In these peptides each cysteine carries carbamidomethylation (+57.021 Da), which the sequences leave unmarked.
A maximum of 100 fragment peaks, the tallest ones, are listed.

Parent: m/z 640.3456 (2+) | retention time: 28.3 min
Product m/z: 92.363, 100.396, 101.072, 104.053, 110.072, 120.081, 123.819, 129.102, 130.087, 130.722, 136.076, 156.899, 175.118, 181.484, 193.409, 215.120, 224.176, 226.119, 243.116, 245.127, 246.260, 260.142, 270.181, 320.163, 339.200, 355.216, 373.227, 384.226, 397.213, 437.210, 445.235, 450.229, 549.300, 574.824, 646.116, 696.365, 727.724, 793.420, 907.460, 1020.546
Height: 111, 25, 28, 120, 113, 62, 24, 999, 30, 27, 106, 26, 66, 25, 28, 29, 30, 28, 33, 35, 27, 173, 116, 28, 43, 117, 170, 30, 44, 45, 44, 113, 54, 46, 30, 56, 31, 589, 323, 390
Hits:
1) MKLNPFVTSSR (99%)
Modifications: none | Monoisotopic mass: 1278.6754 Da | Precursor error: +0.9 ppm | Share of listed intensity explained: 54% | Organism: Salmo salar | Observed mass: 1278.677 Da | Order not shown by the fragments: T8-S10
Fragment assignments:
mz,ion
793.42,y7+
1020.55,y9+
907.46,y8+
260.14,b2+
373.23,b3+
104.05,Imm-M
355.22,b3-H2O+
450.23,y4+
175.12,y1+
120.08,Imm-F
696.37,y6+
549.30,y5+
574.82,y10++
397.21,y7++
245.13,y2-NH3+
243.12,b2-NH3+

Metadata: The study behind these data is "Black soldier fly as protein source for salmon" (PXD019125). Origin (species): Salmo salar. The study tested how diets with graded levels of black soldier fly larvae meal or paste, replacing part of the protein of a fishmeal and plant protein control diet, affect gut health, immune response and the skin mucus proteome of pre-smolt Atlantic salmon. Seven diets (two controls, three larvae meal levels, two larvae paste levels) were fed to triplicate tanks for seven weeks, and skin mucus from three fish per diet was analysed by label-free proteomics. Conditions of this sample: material: skin mucus; time: 7 weeks of feeding. Digestion was done with trypsin. MS instrument: Q Exactive | fragmentation: HCD.